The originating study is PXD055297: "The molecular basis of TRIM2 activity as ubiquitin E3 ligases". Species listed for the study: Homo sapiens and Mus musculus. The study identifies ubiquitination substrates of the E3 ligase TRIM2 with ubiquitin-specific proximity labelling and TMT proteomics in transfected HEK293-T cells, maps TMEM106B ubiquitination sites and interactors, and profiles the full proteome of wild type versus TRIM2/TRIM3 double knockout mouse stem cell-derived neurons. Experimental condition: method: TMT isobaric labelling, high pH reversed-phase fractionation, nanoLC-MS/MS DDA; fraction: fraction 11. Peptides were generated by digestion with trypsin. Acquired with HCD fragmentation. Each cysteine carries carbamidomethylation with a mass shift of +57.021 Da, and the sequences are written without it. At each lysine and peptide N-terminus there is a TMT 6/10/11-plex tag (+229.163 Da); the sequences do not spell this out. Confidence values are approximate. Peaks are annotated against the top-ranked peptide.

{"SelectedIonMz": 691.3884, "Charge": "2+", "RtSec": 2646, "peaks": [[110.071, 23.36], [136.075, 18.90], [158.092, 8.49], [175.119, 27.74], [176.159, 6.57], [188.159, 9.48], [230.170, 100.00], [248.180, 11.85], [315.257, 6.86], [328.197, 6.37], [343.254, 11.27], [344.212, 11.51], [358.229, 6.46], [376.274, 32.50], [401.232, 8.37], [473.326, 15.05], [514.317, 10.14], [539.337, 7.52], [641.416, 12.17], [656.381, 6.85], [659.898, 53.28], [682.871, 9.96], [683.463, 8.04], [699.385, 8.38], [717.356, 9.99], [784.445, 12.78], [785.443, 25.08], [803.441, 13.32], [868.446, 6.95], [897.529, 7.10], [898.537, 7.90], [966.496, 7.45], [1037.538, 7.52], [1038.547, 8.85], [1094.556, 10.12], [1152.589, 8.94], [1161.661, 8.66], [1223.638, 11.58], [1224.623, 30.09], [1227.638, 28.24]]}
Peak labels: {"imm Y": 136.075, "y1-NH3": 158.092, "y1": 175.119, "whole tag": 230.170, "y3-NH3": 328.197, "b1": 344.212, "b2": 401.232, "b3": 514.317, "p-NH3++": 682.871, "b6-H2O": 785.443, "b6": 803.441, "y8": 868.446, "b7": 966.496, "b8": 1037.538, "y10": 1038.547, "b9": 1094.556}
Candidate peptides:
1) NGLTSTYAGIR (confidence 99%)
Mods: only the fixed ones
Formula: C57[13C]4H101N16[15N]O19
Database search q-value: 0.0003
Order taken from the database: T4-T6